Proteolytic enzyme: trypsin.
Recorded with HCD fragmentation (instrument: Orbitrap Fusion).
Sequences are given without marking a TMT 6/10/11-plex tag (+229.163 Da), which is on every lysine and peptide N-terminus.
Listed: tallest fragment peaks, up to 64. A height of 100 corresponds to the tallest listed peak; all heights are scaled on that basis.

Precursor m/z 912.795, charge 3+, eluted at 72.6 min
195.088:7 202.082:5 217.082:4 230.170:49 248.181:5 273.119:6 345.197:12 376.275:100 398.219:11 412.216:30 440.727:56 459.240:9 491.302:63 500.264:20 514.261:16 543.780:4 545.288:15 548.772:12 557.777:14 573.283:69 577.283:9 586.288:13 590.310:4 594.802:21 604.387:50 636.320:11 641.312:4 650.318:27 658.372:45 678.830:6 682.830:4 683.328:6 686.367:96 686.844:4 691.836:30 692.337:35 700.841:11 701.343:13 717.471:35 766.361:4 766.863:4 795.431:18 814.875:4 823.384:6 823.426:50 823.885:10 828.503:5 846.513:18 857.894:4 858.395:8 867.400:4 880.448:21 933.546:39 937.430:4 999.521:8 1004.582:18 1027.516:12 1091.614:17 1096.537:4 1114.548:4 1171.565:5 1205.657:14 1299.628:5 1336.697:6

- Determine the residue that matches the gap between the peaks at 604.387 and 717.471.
  Subtraction gives 113.084, which matches the residue mass of leucine or isoleucine (L/I) (113.084).

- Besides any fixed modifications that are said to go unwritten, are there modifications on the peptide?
  No, nothing to report.

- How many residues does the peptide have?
  The peptide is 21 residues long.

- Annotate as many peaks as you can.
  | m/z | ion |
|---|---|
| 376.28 | y1 +K |
| 491.30 | y2 +D |
| 604.39 | y3 +I |
| 717.47 | y4 +L |
| 846.51 | y5 +E |
| 933.55 | y6 +S |
| 1004.58 | y7 +A |
| 1091.61 | y8 +S |
| 1205.66 | y9 +N |
| 1336.70 | y10 +M |
| 345.20 | b1 +D |
| 459.24 | b2 +N |
| 573.28 | b3 +N |
| 686.37 | b4 +L |
| 823.43 | b5 +H |
| 412.22 | b5^2+ |
| 880.45 | b6 +G |
| 440.73 | b6^2+ |
| 1027.52 | b7 +F |
| 514.26 | b7^2+ |
| 1114.55 | b8 +S |
| 557.78 | b8^2+ |
| 1171.57 | b9 +G |
| 586.29 | b9^2+ |
| 1299.63 | b10 +Q |
| 650.32 | b10^2+ |
| 700.84 | b11^2+ +T |
| 766.36 | b12^2+ +M |
| 823.38 | b13^2+ +N |
| 828.50 | y5-18 |
| 1096.54 | b8-18 |
| 548.77 | b8-18^2+ |
| 577.28 | b9-18^2+ |
| 641.31 | b10-18^2+ |
| 691.84 | b11-18^2+ |
| 814.88 | b13-17^2+ |
| 857.89 | b14-18^2+ |
| 545.29 | a3 |
| 658.37 | a4 |
| 795.43 | a5 |
| 999.52 | a7 |
| 195.09 | HG internal |
| 202.08 | NS internal |
| 217.08 | SE internal |
| 273.12 | SGQ internal |
| 230.17 | cleaved tag |
| 692.34 | b11-18^2+ 13C |
| 701.34 | b11^2+ 13C |
| 766.86 | b12^2+ 13C |
| 823.89 | b13^2+ 13C |
| 858.40 | b14-18^2+ 13C |

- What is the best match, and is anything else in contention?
  DNNLHGFSGQTMNSASELIDK - high

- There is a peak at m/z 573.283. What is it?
  m/z 573.283 is labelled b3, which refers to the first 3 residues (DNN), charge 1+.

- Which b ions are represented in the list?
  b1, b2, b3, b4, b5, b6, b7, b8, b9, b10, b11, b12 and b13.